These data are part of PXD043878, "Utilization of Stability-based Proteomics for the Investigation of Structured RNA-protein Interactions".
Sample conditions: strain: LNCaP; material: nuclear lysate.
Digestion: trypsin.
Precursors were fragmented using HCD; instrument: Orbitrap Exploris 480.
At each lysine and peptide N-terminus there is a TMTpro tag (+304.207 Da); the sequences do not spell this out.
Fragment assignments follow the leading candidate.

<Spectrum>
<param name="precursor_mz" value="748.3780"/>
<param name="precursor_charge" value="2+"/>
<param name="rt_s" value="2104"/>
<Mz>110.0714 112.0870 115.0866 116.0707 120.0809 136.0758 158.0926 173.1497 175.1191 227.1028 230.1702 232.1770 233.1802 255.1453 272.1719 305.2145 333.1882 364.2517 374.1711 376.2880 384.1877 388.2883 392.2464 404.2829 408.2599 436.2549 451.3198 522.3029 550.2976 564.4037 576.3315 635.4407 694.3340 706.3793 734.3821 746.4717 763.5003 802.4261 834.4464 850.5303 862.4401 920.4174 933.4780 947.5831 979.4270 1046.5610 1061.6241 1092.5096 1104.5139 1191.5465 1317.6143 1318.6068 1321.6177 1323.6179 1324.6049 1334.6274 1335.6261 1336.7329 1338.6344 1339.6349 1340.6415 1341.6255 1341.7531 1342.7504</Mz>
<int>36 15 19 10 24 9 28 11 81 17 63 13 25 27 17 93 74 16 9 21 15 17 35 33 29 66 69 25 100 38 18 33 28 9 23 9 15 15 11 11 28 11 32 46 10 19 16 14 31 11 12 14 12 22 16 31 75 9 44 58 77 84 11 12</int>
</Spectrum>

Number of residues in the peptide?
Residues: 11.

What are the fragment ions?
175.1191 is y1 | 272.1719 is y2 | 694.3340 is y6 | 1104.5139 is y10 | 392.2464 is b1 | 576.3315 is b3 | 802.4261 is b5 | 158.0926 is y1-NH3 | 255.1453 is y2-NH3 | 364.2517 is a1 | 112.0870 is imm(R-NH3) | 120.0809 is imm(F) | 305.2145 is intact tag

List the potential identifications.
* SPSPEFSGMPR (firm)